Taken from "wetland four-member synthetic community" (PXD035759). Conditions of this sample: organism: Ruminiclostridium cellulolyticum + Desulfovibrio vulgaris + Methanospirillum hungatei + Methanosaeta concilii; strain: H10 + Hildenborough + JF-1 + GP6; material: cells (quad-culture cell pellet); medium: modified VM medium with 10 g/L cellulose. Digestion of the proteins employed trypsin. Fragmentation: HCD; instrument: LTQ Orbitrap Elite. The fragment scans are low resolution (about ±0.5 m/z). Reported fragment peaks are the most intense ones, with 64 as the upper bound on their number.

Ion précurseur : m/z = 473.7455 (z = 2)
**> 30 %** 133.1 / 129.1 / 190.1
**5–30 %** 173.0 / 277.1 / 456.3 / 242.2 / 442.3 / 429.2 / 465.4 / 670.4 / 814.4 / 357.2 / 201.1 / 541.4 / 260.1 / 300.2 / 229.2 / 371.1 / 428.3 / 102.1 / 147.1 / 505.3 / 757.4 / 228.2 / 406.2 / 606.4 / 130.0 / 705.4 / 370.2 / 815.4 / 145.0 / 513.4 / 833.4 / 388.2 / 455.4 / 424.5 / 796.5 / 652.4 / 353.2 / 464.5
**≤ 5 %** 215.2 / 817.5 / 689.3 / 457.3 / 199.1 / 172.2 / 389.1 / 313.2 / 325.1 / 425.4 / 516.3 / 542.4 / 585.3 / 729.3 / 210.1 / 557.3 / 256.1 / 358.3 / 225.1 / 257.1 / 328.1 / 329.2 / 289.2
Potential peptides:
1) LKAEVESGN | 99%
Mods: none; Formula: C39H67N11O16; Calculated monoisotopic mass: 945.4767 Da; Bond coverage: 8 of 8; Taxon: Ruminiclostridium cellulolyticum
Ion assignments: 133.1 is y1; 172.2 is y2-H2O; 173.0 is y2-NH3; 190.1 is y2; 225.1 is b2-NH3; 242.2 is b2; 260.1 is y3-NH3; 277.1 is y3; 313.2 is b3; 388.2 is y4-H2O; 406.2 is y4; 442.3 is b4; 505.3 is y5; 513.4 is a5; 541.4 is b5; 542.4 is b5 isotope; 652.4 is b6-H2O; 670.4 is b6; 705.4 is y7; 757.4 is b7; 796.5 is b8-H2O; 814.4 is b8; 833.4 is y8